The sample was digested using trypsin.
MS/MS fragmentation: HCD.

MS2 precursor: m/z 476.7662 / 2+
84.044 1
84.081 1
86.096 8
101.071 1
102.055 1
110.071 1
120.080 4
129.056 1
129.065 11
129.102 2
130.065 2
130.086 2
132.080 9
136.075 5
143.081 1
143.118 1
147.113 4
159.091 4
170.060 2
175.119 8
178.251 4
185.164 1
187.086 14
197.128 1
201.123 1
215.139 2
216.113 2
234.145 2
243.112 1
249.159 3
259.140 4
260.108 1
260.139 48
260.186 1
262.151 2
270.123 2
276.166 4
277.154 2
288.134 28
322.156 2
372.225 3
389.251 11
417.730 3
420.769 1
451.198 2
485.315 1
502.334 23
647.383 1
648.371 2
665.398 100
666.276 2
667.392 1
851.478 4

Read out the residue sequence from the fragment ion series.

The precursor appears at m/z 476.7662 with charge 2+; its neutral mass is 951.518 Da.

y series from the C-terminal end, starting value H2O + H+ (19.018):
y1 175.119: +156.101 = R
y2 276.166: +101.047 = T
y3 389.251: +113.085 = L/I
y4 502.334: +113.083 = L/I
y5 665.398: +163.064 = Y
y6 851.478: +186.080 = W
The whole peptide (MH+) lies 101.05 above the last y ion, matching T

Here is the b series, read from the N-terminus and starting from a proton (1.007):
b2 288.134: +287.127 = a gap (could be M + R, or T + W, in either order)
b3 451.198: +163.064 = Y

Calculated mass 951.518 Da; matched peptide TWYLLTR. Caveat: nothing in these steps tells L from I.

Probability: 99%
Identified fragments:
86.096 imm(L/I)
136.075 imm(Y)
159.091 imm(W)
175.119 y1
197.128 int. LT-H2O
215.139 int. LT
249.159 int. YL-CO
259.140 y2-NH3
260.139 a2
270.123 b2-H2O
276.166 y2
277.154 int. YL
288.134 b2
372.225 y3-NH3
389.251 y3
417.730 y6-NH3(2+)
451.198 b3
502.334 y4
647.383 y5-H2O
648.371 y5-NH3
665.398 y5
851.478 y6